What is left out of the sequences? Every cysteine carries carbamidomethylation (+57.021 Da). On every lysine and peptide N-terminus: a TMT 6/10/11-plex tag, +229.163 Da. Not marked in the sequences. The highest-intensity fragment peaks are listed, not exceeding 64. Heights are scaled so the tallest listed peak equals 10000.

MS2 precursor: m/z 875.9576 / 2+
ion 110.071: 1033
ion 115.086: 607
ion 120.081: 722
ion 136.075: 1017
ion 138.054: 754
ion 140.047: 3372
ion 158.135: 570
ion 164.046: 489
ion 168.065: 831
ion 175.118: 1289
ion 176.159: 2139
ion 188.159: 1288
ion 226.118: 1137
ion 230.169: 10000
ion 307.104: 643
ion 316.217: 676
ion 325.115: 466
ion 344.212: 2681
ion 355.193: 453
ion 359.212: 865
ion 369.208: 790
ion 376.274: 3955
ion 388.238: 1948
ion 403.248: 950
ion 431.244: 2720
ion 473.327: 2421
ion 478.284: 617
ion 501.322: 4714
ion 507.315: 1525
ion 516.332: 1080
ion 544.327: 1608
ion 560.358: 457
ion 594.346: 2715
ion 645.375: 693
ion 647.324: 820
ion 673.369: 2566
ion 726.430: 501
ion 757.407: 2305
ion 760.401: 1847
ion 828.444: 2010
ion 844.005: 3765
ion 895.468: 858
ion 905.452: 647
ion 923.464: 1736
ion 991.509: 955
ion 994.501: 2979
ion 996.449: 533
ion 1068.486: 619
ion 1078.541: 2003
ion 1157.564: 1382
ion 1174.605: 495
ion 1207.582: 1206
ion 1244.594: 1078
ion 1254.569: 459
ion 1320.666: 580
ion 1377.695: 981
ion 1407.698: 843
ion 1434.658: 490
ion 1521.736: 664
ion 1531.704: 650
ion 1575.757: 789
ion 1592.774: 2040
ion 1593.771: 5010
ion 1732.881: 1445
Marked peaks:
  376.274 y1 +K
  507.315 y2 +M
  594.346 y3 +S
  757.407 y4 +Y
  828.444 y5 +A
  991.509 y6 +Y
  1078.541 y7 +S
  1207.582 y8 +E
  1320.666 y9 +L
  1407.698 y10 +S
  344.212 b1 +N
  431.244 b2 +S
  544.327 b3 +L
  673.369 b4 +E
  760.401 b5 +S
  923.464 b6 +Y
  994.501 b7 +A
  1157.564 b8 +Y
  1244.594 b9 +S
  905.452 b6-18
  316.217 a1
  403.248 a2
  516.332 a3
  645.375 a4
  895.468 a6
  136.075 immonium Y
  230.169 cleaved tag
Candidates, best first:
1. NSLESYAYSMK, probability 0.99
Chemical formula: C72[13C]8H125N15[15N]2O24S
Monoisotopic mass: 1749.9013 Da
Explained intensity: 53%
Protein: Uncharacterized protein (NEMVEDRAFT_v1g189485, A7SG65)
Position in protein: 542-552
Organism: Nematostella vectensis

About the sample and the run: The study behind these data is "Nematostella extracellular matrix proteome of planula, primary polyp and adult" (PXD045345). The sample derives from Nematostella vectensis. Sample details: material: decellularized mesoglea (extracellular matrix). Protein digestion was performed with trypsin. Run on Q Exactive.